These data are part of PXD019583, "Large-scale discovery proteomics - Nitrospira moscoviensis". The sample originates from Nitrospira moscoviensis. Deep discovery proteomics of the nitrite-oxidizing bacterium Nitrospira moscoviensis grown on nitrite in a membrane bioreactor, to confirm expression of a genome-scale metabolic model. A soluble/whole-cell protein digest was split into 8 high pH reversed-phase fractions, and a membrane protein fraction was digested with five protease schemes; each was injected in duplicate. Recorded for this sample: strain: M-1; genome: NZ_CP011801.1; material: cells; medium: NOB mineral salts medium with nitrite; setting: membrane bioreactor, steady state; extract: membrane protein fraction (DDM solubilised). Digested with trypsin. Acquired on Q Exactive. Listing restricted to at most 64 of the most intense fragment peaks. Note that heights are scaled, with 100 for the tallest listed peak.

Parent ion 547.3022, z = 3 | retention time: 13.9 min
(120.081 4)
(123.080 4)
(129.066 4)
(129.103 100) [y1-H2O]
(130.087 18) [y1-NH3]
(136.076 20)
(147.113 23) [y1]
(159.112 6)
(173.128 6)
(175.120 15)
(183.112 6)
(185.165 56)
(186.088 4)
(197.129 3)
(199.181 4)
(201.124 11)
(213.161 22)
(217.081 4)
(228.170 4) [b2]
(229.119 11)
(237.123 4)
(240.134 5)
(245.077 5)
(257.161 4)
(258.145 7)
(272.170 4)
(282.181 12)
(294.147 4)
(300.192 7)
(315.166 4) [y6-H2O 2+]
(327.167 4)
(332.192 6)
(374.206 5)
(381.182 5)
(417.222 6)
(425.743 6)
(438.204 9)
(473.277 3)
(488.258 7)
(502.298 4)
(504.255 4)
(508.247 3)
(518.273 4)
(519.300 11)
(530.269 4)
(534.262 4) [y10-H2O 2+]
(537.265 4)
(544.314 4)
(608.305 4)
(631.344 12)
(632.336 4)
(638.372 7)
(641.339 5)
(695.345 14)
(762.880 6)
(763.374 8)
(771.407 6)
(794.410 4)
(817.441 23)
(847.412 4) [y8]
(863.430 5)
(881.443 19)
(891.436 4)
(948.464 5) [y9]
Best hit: VKITLHTAEGDQTVK
Reliability: moderate, 80%
Competing matches: another sequence or form [very low, 20%]
Neutral mass: 1638.885 Da